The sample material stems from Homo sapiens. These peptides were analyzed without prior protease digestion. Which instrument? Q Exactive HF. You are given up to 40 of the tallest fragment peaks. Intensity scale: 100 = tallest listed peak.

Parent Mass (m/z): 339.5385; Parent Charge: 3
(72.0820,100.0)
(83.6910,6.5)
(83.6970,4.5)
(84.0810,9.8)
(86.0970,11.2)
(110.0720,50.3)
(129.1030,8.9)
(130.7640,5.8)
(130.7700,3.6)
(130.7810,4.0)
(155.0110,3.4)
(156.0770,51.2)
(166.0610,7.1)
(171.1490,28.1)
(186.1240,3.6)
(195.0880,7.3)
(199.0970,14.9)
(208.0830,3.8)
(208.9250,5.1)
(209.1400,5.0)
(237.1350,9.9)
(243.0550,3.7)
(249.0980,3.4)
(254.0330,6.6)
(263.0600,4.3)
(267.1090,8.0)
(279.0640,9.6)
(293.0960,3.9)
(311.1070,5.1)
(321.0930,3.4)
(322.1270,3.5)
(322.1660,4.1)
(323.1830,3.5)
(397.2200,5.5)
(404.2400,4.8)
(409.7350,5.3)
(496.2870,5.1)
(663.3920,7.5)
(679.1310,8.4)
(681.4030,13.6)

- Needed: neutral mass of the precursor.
  A neutral mass of 1015.594 Da follows from (m/z − 1.00728) × 3.

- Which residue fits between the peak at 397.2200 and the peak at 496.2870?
  Gap 99.0670: valine (V), residue mass 99.0684.

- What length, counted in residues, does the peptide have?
  Residues: 9.

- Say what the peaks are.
  72.0820: Imm-V; 84.0810: Imm-K-NH3; 86.0970: Imm-L/I; 110.0720: Imm-H; 156.0770: y1; 171.1490: a2; 186.1240: internal GK; 195.0880: internal HG; 209.1400: internal VH-CO; 237.1350: internal VH; 267.1090: y2-NH3; 323.1830: internal HGK; 397.2200: y3; 409.7350: y7²⁺; 496.2870: y4; 681.4030: y6

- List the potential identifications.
  #1 VVHGKVLQH: 0.99

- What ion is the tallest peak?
  m/z 72.0820 is assigned as Imm-V, that is, the immonium ion of valine.

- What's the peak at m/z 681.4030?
  Assignment for m/z 681.4030: y6, i.e. the last 6 residues (GKVLQH), charge 1+.

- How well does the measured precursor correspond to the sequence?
  The calculated m/z is 339.5382, so the error is +1.0 ppm.

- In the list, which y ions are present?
  y1, y3, y4, y6 and y7.